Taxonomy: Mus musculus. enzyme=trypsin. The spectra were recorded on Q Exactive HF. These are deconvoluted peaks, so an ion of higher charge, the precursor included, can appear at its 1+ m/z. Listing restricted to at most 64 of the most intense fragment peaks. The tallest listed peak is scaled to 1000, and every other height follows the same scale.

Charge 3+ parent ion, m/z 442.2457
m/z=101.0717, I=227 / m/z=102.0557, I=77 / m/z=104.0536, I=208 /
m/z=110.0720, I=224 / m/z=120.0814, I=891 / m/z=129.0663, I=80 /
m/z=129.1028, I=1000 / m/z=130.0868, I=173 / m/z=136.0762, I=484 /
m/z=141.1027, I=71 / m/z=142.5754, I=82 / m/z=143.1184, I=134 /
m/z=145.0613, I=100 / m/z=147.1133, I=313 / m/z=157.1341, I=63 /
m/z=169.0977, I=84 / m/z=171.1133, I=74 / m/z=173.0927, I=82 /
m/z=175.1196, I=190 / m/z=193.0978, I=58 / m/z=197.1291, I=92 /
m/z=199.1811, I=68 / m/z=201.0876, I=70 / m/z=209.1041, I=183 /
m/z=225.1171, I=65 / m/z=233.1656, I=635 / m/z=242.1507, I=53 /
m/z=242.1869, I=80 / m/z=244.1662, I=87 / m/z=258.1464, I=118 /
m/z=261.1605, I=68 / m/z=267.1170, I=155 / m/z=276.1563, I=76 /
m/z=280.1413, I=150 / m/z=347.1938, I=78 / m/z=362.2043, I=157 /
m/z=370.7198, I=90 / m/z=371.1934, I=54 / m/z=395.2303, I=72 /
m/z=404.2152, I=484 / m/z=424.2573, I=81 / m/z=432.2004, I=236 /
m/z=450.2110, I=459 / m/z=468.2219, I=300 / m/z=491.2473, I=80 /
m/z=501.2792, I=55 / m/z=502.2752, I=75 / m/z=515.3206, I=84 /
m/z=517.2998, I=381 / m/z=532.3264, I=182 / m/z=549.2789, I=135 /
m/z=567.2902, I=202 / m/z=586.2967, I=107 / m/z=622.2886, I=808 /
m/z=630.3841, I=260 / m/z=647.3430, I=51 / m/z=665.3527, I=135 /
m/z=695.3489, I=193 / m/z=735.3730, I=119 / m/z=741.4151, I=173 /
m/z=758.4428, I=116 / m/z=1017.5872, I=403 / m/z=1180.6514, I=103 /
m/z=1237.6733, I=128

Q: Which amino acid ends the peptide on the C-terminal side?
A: Lysine, written K.

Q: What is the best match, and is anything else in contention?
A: HAASTVQILGAEK
Chance of being right: 99%
Alternatives: none close

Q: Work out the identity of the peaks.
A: {"147.1133": "y1", "276.1563": "y2", "347.1938": "y3", "404.2152": "y4", "517.2998": "y5", "630.3841": "y6", "758.4428": "y7", "209.1041": "b2", "280.1413": "b3", "468.2219": "b5", "567.2902": "b6", "695.3489": "b7", "129.1028": "y1-18", "130.0868": "y1-17", "258.1464": "y2-18", "741.4151": "y7-17", "370.7198": "y7-18^2", "450.2110": "b5-18", "549.2789": "b6-18", "242.1507": "int. LGA", "371.1934": "int. LGAE", "101.0717": "imm(Q)", "102.0557": "imm(E)", "110.0720": "imm(H)"}

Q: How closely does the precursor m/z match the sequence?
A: The theoretical value, m/z 442.2455, yields a relative error of +0.5 ppm.

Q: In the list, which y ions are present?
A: y1, y2, y3, y4, y5, y6 and y7.

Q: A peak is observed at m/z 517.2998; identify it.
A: m/z 517.2998 is y5: the last 5 residues (LGAEK), charge 1+.

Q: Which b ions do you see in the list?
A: b2, b3, b5, b6 and b7.